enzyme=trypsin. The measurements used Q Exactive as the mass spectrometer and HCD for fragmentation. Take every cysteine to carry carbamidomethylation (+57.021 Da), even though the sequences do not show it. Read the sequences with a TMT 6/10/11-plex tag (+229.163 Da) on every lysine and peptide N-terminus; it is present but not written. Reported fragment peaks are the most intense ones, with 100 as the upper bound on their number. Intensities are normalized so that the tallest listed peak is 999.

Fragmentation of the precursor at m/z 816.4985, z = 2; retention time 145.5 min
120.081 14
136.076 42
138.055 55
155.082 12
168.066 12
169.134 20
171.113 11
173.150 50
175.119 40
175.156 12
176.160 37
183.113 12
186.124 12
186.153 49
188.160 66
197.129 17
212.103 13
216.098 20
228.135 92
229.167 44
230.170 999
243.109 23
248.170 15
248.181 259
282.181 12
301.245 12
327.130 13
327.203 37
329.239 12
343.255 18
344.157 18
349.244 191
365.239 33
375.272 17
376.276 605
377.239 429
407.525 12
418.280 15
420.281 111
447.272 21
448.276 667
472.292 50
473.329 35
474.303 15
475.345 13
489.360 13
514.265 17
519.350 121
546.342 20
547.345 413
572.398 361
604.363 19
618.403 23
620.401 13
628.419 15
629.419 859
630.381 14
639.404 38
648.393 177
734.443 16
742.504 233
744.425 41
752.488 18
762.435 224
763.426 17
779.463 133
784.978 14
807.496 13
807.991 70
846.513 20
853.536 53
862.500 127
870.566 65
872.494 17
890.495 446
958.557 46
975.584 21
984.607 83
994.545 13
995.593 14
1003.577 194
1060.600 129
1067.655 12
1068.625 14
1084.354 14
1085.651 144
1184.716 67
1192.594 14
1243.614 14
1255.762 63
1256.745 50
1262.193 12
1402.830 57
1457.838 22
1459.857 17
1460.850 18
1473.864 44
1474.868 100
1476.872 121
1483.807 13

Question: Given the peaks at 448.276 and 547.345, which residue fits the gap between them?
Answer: The spacing of 99.069 matches valine (V), whose residue mass is 99.068.

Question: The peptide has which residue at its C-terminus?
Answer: Lysine, symbol K.

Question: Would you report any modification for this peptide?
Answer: No, none to report.

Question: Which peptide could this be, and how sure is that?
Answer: FAVTNQIGPVK
P(correct): 99%

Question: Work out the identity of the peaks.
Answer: 230.170 cleaved tag | 629.419 y4 | 448.276 b2 | 376.276 y1 | 890.495 b6 | 377.239 b1 | 547.345 b3 | 572.398 y3 | 742.504 y5 | 762.435 b5 | 1003.577 b7 | 349.244 a1 | 648.393 b4 | 1085.651 y8 | 1060.600 b8 | 862.500 a6 | 519.350 a3 | 420.281 a2 | 984.607 y7 | 807.991 precursor-NH3++ | 1184.716 y9 | 870.566 y6 | 1255.762 y10 | 853.536 y6-NH3 | 744.425 b5-H2O | 243.109 int NQ | 975.584 a7 | 169.134 int PV-CO | 216.098 int TN | 344.157 int TNQ | 197.129 int PV | 734.443 a5 | 120.081 imm. F | 1068.625 y8-NH3 | 630.381 b4-H2O | 620.401 a4 | 807.496 precursor-H2O++ | 475.345 y2 | 155.082 int GP | 171.113 int AV

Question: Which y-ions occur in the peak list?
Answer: y1, y2, y3, y4, y5, y6, y7, y8, y9 and y10.

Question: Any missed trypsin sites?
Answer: No site was missed.

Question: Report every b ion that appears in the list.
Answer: b1, b2, b3, b4, b5, b6, b7 and b8.

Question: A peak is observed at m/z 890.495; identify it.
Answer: That peak, m/z 890.495, is b6: the first 6 residues (FAVTNQ), charge 1+.